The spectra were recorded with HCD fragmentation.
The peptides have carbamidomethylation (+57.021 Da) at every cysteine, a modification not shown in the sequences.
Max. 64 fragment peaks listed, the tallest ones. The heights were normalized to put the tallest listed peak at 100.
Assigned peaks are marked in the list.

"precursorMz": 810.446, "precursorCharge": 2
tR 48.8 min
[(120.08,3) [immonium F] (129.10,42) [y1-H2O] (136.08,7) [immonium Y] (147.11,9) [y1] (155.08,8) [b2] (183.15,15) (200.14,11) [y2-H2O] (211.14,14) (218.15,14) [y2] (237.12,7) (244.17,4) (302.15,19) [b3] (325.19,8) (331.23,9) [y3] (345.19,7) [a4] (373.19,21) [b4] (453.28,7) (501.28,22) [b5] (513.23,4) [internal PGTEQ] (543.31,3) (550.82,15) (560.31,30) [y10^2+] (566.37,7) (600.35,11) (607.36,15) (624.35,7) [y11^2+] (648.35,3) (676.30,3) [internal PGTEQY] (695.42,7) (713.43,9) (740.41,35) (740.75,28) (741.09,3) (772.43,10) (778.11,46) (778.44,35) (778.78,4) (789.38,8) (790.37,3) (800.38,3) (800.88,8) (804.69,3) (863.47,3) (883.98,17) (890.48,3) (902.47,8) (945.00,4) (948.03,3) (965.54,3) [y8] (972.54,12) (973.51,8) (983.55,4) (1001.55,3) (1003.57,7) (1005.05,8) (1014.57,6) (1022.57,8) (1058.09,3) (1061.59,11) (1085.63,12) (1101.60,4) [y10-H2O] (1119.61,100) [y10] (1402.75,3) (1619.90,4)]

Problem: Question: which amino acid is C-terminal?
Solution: The residue is lysine (K).

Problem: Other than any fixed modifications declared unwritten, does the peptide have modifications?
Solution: No modification to report.

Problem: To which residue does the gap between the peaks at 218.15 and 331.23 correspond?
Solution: A gap of 113.08 fits leucine or isoleucine (L/I), residue mass 113.08.

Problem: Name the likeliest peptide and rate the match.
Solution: PGFAKPGTEQYLLAK
Confidence in the match: 99%
Alternatives: none

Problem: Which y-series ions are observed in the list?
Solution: y1, y2, y3, y8, y10 and y11.

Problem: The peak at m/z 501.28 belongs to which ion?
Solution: The ion b5 accounts for m/z 501.28: the first 5 residues (PGFAK), charge 1+.

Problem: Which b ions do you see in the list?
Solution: b2, b3, b4 and b5.

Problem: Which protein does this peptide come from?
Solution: Sorting nexin-9 (SNX9, Q9Y5X1), residues 209 to 223.